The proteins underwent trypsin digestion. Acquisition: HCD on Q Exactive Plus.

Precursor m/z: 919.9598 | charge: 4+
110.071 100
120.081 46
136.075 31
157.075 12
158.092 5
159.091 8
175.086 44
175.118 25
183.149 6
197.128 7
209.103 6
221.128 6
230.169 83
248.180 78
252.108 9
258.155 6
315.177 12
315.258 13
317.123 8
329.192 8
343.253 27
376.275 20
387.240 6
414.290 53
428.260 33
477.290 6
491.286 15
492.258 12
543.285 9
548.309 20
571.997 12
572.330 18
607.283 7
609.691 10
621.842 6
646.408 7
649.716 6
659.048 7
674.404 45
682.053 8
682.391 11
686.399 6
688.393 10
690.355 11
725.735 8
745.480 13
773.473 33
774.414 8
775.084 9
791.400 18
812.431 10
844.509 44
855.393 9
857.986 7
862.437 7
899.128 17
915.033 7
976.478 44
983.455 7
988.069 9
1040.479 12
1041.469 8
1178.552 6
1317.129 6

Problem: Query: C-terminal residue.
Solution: Arginine, written R.

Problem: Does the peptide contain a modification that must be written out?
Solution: Yes, report a TMT 6/10/11-plex tag on the N-terminus, a TMT 6/10/11-plex tag on K11, oxidation on M15 and oxidation on M27.

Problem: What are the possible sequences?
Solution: (+229.16)-IAPYVAHNFNK(+229.16)LFSM(+15.99)ENWGGATFDVAM(+15.99)R
Est. probability: 99%

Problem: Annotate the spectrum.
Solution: 110.071 = Imm-H, 120.081 = Imm-F, 136.075 = Imm-Y, 158.092 = y1-NH3, 159.091 = Imm-W, 175.118 = y1, 209.103 = internal AH, 230.169 = tag ion, 252.108 = internal HN, 258.155 = y2-CH4SO, 315.258 = a1, 329.192 = y3-CH4SO, 343.253 = b1, 414.290 = b2, 428.260 = y4-CH4SO, 491.286 = b7²⁺, 492.258 = y4, 543.285 = y5-CH4SO, 548.309 = b8²⁺, 571.997 = b11³⁺, 572.330 = b11³⁺+i, 607.283 = y5, 609.691 = b12³⁺, 621.842 = b9²⁺, 646.408 = a4, 674.404 = b4, 690.355 = y6-CH4SO, 745.480 = a5, 773.473 = b5, 791.400 = y7-CH4SO, 844.509 = b6, 855.393 = y7, 862.437 = y8-CH4SO, 976.478 = y10-CH4SO, 983.455 = y9, 1040.479 = y10

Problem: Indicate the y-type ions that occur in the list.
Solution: y1, y4, y5, y7, y9 and y10.

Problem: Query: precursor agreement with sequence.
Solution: Compared with the calculated m/z (919.9666), the error amounts to -7.4 ppm.